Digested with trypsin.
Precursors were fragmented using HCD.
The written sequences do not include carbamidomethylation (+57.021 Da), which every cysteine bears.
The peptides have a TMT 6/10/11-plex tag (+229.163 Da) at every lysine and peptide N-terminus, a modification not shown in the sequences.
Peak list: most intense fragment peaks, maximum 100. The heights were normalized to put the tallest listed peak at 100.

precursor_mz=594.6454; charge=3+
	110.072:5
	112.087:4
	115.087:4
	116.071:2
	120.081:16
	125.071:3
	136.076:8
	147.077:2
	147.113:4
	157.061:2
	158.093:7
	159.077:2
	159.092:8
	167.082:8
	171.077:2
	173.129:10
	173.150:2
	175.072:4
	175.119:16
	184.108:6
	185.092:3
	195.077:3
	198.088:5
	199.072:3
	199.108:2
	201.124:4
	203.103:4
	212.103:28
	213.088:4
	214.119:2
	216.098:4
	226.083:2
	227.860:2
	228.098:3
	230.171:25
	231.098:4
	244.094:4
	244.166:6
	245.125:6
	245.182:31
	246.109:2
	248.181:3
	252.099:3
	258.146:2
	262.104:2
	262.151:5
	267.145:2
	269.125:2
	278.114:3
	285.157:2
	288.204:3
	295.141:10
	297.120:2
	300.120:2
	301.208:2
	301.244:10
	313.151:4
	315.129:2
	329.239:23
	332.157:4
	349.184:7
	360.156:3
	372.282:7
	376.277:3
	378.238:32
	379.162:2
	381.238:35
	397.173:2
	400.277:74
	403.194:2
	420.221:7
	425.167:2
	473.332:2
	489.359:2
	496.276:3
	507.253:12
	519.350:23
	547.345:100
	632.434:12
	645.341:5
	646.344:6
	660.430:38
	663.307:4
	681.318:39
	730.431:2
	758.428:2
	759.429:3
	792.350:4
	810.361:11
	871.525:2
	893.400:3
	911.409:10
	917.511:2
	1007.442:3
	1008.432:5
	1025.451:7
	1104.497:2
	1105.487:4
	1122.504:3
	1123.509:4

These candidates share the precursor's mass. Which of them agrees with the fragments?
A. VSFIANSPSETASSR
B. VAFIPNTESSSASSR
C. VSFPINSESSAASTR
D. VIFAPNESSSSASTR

It's B: VAFIPNTESSSASSR. How many b and y ions does each candidate match? 5 for A, 15 for B, 2 for C and 7 for D.

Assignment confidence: near certain
Ion assignments:
ion	m/z
b3	547.345
b2	400.277
y7	681.318
b4	660.430
PN internal	212.103
intact tag	230.171
b1	329.239
a3	519.350
y1	175.119
imm F	120.081
a4	632.434
y5	507.253
y8	810.361
a1	301.244
y9	911.409
PNT-H2O internal	295.141
y3	349.184
y1-NH3	158.093
a2	372.282
y10	1025.451
y4	420.221
PN-CO internal	184.108
y2-NH3	245.125
y10-NH3	1008.432
y2	262.151
NT-H2O internal	198.088
NT internal	216.098
y11-NH3	1105.487
PNT internal	313.151
TE internal	231.098
y7-H2O	663.307
TE-H2O internal	213.088
TE-CO internal	203.103
y8-H2O	792.350
SS internal	175.072
y11 13C	1123.509
y3-NH3	332.157
imm R-NH3	112.087
SSS-H2O internal	244.094
SSA-H2O internal	228.098
y9-H2O	893.400
y11	1122.504
y10-H2O	1007.442
SS-CO internal	147.077
SSA internal	246.109
y8-NH3++	397.173
y11-H2O	1104.497
y4-NH3	403.194
b6	871.525
SA internal	159.077
SS-H2O internal	157.061
SSS internal	262.104